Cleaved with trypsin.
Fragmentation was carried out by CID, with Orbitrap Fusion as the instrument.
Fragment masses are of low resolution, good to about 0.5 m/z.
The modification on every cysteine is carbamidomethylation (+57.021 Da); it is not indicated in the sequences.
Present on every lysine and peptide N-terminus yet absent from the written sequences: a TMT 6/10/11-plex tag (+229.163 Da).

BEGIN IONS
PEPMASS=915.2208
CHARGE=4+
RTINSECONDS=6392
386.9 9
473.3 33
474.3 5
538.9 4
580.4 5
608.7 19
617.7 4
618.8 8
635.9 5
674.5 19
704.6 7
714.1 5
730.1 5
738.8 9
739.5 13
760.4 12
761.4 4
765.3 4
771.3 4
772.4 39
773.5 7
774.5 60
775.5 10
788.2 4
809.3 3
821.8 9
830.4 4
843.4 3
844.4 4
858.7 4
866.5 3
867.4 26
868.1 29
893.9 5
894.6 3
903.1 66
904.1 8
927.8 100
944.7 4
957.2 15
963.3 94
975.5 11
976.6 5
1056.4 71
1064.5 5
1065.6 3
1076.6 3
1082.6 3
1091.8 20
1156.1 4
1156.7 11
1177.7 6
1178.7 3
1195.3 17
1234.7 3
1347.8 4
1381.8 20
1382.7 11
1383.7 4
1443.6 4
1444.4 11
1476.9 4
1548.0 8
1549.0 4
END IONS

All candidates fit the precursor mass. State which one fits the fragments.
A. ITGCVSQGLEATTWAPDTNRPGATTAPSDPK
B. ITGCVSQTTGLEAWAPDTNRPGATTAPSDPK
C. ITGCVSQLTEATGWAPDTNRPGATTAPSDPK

Option B, ITGCVSQTTGLEAWAPDTNRPGATTAPSDPK. Looking at matched b and y ions, we get 20 for A, 26 for B and 20 for C.

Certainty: 99%
What each peak is: y2 at 473.3 | y5 at 772.4 | y5++ at 386.9 | y6 at 843.4 | y11++ at 635.9 | y12++ at 714.1 | y16++ at 927.8 | y16+++ at 618.8 | y17++ at 963.3 | y18++ at 1056.4 | y19++ at 1091.8 | y20++ at 1156.1 | b5 at 760.4 | b7 at 975.5 | b8 at 1076.6 | b9 at 1177.7 | b10 at 1234.7 | b11 at 1347.8 | b11++ at 674.5 | b12 at 1476.9 | b13 at 1548.0 | b13++ at 774.5 | b14++ at 867.4 | b15++ at 903.1 | y19-H2O++ at 1082.6 | y14++ or y22-H2O+++ at 821.8 | y2 13C at 474.3 | b5 13C at 761.4 | y5 13C at 773.5 | b7 13C at 976.6 | b9 13C at 1178.7 | b13 13C at 1549.0